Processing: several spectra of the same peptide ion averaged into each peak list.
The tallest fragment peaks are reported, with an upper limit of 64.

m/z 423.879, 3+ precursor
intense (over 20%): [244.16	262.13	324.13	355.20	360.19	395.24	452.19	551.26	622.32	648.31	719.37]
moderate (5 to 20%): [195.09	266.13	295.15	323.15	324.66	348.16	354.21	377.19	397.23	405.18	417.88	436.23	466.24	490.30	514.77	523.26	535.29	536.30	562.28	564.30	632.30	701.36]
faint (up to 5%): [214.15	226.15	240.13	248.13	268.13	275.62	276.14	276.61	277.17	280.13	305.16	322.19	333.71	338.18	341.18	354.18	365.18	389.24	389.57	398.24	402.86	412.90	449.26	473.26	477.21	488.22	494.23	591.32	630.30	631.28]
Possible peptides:
1. GAGHEVPSYQPK [0.99]
Chemical formula: C56H84N16O18
Bond coverage: 6 of 11
Ions assigned: 195.09 GH internal | 226.15 y2-H2O | 244.16 y2 | 266.13 AGH internal | 276.14 b6++ | 295.15 a4 | 323.15 b4 | 324.13 GHE internal | 324.66 b7++ | 348.16 PSY internal | 354.21 y3-H2O | 355.20 y3-NH3 | 360.19 y6++ | 417.88 p-H2O+++ | 452.19 b5 | 523.26 a6 | 535.29 y4 | 551.26 b6 | 622.32 y5 | 630.30 b7-H2O | 648.31 b7 | 701.36 y6-H2O | 719.37 y6

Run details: Source organism: Zea mays. The technique used to fragment the peptides was CID.